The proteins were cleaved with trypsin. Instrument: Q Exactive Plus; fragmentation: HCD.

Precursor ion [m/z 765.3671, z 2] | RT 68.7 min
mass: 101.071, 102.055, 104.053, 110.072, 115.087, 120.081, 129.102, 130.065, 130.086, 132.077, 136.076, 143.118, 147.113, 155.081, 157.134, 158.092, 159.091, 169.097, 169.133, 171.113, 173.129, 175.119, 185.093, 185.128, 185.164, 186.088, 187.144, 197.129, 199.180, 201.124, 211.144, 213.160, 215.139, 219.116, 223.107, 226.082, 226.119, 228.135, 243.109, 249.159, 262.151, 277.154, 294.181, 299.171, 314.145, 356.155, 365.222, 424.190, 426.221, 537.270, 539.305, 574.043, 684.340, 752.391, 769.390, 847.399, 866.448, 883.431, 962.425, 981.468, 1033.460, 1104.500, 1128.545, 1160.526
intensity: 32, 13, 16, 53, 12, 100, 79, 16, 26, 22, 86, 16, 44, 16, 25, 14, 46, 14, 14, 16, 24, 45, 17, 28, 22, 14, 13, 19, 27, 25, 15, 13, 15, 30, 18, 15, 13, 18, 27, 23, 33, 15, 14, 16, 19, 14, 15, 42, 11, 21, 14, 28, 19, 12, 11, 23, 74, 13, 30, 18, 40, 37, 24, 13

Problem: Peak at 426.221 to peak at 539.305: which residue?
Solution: The gap comes to 113.084. The residue that fits is leucine or isoleucine (L/I), residue mass 113.084.

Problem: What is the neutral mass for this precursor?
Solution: With 1.00728 as the proton mass, (m/z − 1.00728) × 2 = 1528.720 Da.

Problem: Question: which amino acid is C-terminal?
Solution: R, arginine.

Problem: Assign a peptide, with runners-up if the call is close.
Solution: NMGVFDPTEIHNR
Confidence: 0.99

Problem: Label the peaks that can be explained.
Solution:
120.081  immonium F
866.448  y7
110.072  immonium H
175.119  y1
1104.500  b10
1128.545  y9
981.468  y8
104.053  immonium M
539.305  y4
158.092  y1-NH3
102.055  immonium E
426.221  y3
769.390  y6

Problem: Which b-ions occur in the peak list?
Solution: b10.